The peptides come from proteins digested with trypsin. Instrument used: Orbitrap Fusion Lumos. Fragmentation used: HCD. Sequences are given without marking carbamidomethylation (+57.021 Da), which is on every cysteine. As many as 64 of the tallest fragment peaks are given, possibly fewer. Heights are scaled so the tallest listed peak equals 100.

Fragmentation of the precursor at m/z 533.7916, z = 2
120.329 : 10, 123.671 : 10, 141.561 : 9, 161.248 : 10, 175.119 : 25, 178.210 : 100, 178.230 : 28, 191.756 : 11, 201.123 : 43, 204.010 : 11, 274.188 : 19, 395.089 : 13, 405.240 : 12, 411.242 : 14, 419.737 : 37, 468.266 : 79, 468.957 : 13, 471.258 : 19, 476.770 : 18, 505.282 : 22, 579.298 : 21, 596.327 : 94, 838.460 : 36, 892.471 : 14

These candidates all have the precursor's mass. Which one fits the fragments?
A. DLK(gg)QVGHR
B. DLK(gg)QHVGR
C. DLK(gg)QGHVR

C
Ion matches (b and y): 7 for A, 7 for B and 9 for C.

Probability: 99%
Peak identities:
175.12: y_1
274.19: y_2
411.24: y_3
468.27: y_4
596.33: y_5
838.46: y_6
419.74: y_6 2+
471.26: b_3
892.47: b_7
579.30: y_5-NH3
201.12: a_2